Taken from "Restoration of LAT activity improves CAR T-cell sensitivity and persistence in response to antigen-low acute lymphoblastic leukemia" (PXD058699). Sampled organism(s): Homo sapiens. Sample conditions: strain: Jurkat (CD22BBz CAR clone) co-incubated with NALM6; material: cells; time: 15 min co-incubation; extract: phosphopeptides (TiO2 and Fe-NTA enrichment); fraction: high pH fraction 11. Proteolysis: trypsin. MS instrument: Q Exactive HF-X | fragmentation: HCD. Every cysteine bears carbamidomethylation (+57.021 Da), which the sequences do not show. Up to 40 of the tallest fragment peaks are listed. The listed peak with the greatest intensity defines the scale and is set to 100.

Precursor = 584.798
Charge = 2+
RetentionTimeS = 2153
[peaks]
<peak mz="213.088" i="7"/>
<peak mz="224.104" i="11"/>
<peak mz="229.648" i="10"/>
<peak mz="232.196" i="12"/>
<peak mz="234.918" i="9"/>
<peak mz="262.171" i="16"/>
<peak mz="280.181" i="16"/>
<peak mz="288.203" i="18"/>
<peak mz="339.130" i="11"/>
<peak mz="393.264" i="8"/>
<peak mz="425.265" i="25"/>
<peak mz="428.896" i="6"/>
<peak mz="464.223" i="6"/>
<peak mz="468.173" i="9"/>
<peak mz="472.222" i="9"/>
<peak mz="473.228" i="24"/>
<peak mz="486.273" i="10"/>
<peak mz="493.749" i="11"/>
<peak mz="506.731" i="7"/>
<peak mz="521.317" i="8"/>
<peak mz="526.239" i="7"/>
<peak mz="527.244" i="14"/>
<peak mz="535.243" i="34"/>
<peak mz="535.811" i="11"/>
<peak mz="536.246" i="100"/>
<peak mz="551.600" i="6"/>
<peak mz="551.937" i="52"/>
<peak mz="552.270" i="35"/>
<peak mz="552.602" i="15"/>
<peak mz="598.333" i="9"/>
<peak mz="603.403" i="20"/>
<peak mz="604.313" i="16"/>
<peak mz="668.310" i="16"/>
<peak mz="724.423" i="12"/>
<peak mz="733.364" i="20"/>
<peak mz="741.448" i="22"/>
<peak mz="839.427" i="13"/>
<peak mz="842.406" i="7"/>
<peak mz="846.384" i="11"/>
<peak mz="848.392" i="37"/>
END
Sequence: VK[Label:2H(4)]S[Phospho]S[Phospho]PLIEK[Label:2H(4)] [very strong]
Theoretical neutral mass: 1167.5793 Da
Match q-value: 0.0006
From protein: CapZ-interacting protein (RCSD1, Q6JBY9)
Location: 80-88
Species: Homo sapiens
Precursor neutral mass: 1167.581 Da
Stretches of unproven order: V1-K2, P5-L6, E8-K9
Interpreted peaks: 280.18 = y2, 393.26 = y3, 603.40 = y5, 232.20 = b2, 262.17 = y2-H2O, 839.43 = y7-H3PO4, 486.27 = y8-H3PO4++, 535.81 = parent-H3PO4++